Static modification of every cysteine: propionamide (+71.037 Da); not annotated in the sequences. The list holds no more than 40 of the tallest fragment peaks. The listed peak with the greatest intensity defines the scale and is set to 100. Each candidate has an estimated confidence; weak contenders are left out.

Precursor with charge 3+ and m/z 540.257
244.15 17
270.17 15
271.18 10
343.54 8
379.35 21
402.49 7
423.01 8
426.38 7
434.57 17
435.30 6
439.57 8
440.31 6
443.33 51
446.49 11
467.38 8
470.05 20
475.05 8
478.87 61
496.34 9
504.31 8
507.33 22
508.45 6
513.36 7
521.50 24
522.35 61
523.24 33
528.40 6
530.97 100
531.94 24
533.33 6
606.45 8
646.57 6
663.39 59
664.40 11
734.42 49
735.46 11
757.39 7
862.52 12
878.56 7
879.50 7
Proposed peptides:
1. GGGRPNM(+15.99)AQAGASDVSK (fairly high)
Modified residues: oxidation on M7
Formula: C63H107N23O25S
Theoretical neutral mass: 1617.7529 Da
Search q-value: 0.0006
Source protein: Alanine--tRNA ligase (alaS, Q18BE7)
Precursor neutral mass: 1617.749 Da
Fragment assignments: 270.17 -> b6++, 379.35 -> b8++, 423.01 -> y9-H2O++, 443.33 -> b9++, 467.38 -> y10++, 470.05 -> b10-H2O++, 478.87 -> b10++, 507.33 -> b11++, 521.50 -> y16+++ or b6-H2O, 522.35 -> b6-NH3, 606.45 -> y6, 646.57 -> y13++, 663.39 -> y7, 664.40 -> y7 isotope, 734.42 -> y8, 735.46 -> y8 isotope, 757.39 -> b8, 862.52 -> y9

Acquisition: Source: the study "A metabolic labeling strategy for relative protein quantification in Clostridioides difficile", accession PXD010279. Species sampled: Clostridioides difficile 630. Proteolysis: trypsin. Fragment spectra were generated by CID and measured on LTQ Orbitrap Velos. Fragments were measured at unit resolution, so match them within 0.5 m/z.